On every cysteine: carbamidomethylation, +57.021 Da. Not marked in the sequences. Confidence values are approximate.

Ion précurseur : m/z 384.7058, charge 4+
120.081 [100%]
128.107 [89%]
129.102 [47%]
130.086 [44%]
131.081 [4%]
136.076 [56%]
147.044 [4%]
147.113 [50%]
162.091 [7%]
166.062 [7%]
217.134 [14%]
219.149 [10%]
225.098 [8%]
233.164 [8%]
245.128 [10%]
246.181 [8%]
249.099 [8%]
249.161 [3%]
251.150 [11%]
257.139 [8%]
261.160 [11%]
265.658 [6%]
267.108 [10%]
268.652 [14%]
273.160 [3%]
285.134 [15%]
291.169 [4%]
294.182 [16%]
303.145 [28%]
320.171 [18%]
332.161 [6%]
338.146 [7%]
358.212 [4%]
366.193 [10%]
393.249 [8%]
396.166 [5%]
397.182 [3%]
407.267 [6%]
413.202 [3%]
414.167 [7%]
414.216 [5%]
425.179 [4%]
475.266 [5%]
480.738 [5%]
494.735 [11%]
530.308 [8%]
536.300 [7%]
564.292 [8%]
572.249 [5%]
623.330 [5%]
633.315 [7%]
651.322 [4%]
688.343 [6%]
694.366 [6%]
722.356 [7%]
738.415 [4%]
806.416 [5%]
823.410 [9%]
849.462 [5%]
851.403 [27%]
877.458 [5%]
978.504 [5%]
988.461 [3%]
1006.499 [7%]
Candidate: [+42.0106]-LYRPFSAEHFVK
Confidence: 85%
PTMs: acetylation on the N-terminus
Molecular formula: C74H106N18O18
Calculated mass: 1534.7932 Da
Mass error: +0.5 ppm
Order taken from the database: L1-R3, P4-S6
Assignments:
- imm(F), 120.081
- a1, 128.107
- imm(Y), 136.076
- y1, 147.113
- y1-H2O, 129.102
- y1-NH3, 130.086
- internal YR, 320.171
- internal HF, 285.134
- internal PF-CO, 217.134
- internal PF, 245.128
- internal EH, 267.108
- internal HF-CO, 257.139
- y4, 530.308
- internal EH-H2O, 249.099
- internal YRPF, 564.292
- y3, 393.249
- y2, 246.181
- b8, 1006.499
- internal AEH, 338.146
- y4²⁺, 265.658
- internal PFS, 332.161
- a8, 978.504
- b3, 475.266
- b7, 877.458
- a7, 849.462
- b6, 806.416
- internal SAEH, 425.179
- a2, 291.169

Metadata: Origin (species): Treponema denticola ATCC 35405. Sample conditions: strain: ATCC 35405. Digestion: trypsin. MS/MS acquired on Q Exactive.